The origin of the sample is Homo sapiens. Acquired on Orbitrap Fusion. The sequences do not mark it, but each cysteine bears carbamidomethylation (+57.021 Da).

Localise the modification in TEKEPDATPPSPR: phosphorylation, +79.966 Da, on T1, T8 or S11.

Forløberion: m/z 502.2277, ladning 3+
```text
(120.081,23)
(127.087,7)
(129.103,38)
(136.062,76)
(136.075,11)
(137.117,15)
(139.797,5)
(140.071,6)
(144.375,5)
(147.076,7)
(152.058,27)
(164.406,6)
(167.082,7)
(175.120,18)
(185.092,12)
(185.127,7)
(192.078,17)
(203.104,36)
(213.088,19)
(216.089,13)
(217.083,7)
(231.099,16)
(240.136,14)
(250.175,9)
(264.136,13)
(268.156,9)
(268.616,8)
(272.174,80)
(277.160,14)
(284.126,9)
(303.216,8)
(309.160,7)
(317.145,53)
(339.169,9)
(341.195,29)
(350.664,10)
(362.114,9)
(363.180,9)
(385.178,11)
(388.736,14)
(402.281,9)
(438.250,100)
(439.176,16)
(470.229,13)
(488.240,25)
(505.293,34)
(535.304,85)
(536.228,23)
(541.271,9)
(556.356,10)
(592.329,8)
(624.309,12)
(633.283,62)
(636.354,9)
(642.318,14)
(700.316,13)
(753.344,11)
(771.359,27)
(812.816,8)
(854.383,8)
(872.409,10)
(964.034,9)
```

Checked against y5++ at 317.145, y4 at 536.228 and y5 at 633.283: S11 fits, no fit for T8. S11 accounts for y5++ at 317.145, y5 at 633.283 and b7 at 771.359, which T1 cannot do. The site is S11, that is, TEKEPDATPPS[+79.9663]PR.

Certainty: near certain
Matched peaks:
175.120,y1
203.104,a2
213.088,b2-H2O
231.099,b2
268.156,y5-H3PO4++
268.616,y4++
272.174,y2
284.126,int PDA
317.145,y5++
350.664,b6++
362.114,int PPS[+79.9663]
385.178,int PDAT
438.250,y4-H3PO4
439.176,y3
470.229,b4-H2O
488.240,b4
535.304,y5-H3PO4
536.228,y4
633.283,y5
636.354,y6-H3PO4
700.316,b6
753.344,b7-H2O
771.359,b7
872.409,b8